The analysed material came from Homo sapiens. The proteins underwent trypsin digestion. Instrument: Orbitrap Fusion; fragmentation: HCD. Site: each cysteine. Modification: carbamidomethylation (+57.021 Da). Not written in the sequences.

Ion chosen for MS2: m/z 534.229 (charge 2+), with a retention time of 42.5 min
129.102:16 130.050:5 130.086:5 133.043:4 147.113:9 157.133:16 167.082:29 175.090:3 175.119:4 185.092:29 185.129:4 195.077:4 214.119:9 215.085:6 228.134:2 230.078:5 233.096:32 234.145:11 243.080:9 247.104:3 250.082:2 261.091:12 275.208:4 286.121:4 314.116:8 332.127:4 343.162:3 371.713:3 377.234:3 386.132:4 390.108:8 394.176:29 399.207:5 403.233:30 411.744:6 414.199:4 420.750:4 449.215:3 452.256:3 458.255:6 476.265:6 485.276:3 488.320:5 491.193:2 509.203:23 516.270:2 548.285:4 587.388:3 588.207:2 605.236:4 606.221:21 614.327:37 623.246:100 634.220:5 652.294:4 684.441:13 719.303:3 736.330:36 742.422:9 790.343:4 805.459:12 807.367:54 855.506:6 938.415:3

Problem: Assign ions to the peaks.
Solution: y_1 +K 147.113; y_2 +S 234.145; y_3 +C 394.176; y_4 +D 509.203; y_5 +N 623.246; y_6 +I 736.330; y_7 +A 807.367; y_8 +M 938.415; b_2 +EM 261.091; b_3 +A 332.127; y_1-H2O 129.102; y_1-NH3 130.086; y_4-H2O 491.193; y_5-H2O 605.236; y_5-NH3 606.221; y_6-NH3 719.303; y_7-NH3 790.343; b_2-H2O 243.080; b_3-H2O 314.116; a_2 233.096; internal AI-CO 157.133; internal AI 185.129; internal IN 228.134; internal ND 230.078; internal IND 343.162; internal NDC 390.108; internal AIND 414.199; Imm-C(cam) 133.043

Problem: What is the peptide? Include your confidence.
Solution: EMAINDCSK
Estimated confidence: 99%
Other contenders: n/a

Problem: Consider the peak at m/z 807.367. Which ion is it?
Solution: The peak at m/z 807.367 comes from y_7, that is, the last 7 residues (AINDCSK), charge 1+.

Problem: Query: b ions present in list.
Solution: b2 and b3.